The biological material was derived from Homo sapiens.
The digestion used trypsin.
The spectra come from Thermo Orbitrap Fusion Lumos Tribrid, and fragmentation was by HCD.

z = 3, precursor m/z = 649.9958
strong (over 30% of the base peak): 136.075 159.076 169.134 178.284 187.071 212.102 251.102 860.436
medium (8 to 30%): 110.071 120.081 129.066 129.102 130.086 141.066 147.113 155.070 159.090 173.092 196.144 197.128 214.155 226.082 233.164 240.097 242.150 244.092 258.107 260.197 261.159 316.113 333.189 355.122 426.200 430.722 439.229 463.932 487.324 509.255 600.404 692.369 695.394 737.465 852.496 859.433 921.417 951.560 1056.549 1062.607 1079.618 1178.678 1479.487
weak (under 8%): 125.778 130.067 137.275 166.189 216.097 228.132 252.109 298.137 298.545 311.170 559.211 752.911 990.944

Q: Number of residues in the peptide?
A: It contains 17 residues.

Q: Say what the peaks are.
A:
mz,ion
147.113,y1 +K
260.197,y2 +L
487.324,y4 +NL
600.404,y5 +L
737.465,y6 +H
852.496,y7 +D
951.560,y8 +V
1079.618,y9 +Q
1178.678,y10 +V
695.394,y12^2+ +PN
752.911,y13^2+ +D
187.071,b2 +DA
316.113,b3 +E
129.102,y1-H2O
130.086,y1-NH3
159.076,a2
311.170,int(PNV)
426.200,int(DPNV)
439.229,int(PNVQ)
110.071,immonium H

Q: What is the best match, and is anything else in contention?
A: DAEQDPNVQVDHLNLLK (firm)